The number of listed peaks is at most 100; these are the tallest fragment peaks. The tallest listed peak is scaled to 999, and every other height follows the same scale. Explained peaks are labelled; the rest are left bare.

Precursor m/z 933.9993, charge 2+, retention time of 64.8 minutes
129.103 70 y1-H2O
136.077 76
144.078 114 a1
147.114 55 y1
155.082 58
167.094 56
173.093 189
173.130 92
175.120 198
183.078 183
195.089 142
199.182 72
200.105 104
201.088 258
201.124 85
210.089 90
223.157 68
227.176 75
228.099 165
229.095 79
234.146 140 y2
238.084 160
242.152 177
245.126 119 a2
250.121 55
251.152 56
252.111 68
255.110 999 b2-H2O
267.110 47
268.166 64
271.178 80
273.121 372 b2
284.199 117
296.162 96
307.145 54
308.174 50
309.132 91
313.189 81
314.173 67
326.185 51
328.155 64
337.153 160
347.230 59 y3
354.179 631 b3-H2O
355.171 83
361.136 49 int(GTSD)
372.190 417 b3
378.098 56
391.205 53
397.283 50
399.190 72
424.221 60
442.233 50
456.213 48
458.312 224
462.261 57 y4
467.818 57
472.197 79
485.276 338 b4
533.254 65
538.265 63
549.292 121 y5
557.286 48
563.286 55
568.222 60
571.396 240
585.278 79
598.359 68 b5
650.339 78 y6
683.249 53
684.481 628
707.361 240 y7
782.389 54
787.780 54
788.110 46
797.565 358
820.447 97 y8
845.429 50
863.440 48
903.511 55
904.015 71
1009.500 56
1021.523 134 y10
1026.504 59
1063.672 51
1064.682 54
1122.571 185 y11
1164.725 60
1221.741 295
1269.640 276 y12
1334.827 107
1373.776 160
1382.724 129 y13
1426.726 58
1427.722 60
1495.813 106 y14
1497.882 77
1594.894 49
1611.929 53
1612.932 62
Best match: (cam)-NTVLIFTSNLGTSDISK
Match confidence: 75%
Close rivals: another sequence or form, probability 25%

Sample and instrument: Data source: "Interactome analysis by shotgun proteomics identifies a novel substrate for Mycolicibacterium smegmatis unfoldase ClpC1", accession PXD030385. Biological source: Mycolicibacterium smegmatis MC2 155. Experimental condition: strain: MC2155; treatment: anti-FLAG co-immunoprecipitation. Proteolysis: trypsin. What were the spectra measured on? Q Exactive.